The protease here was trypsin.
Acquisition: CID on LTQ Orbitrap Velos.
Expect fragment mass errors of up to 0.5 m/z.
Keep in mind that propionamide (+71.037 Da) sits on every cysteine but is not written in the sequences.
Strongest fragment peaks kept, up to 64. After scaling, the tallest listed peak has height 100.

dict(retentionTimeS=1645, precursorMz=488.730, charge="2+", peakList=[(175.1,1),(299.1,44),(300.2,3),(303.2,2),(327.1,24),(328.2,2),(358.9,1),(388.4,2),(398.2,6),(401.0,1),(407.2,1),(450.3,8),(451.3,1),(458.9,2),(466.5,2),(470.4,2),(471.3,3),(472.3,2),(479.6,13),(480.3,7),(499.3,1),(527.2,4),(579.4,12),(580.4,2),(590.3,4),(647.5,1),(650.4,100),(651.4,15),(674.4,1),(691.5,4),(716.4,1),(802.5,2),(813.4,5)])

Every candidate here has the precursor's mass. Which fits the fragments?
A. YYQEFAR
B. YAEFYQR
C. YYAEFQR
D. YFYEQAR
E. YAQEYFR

C = YYAEFQR.

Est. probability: 99%
Labelled peaks: a(2) at 299.1 | y(2) at 303.2 | b(2) at 327.1 | b(3) at 398.2 | y(3) at 450.3 | y(3) 13C at 451.3 | precursor-H2O^2 at 479.6 | b(4) at 527.2 | y(4) at 579.4 | y(4) 13C at 580.4 | y(5) at 650.4 | y(5) 13C at 651.4 | y(6) at 813.4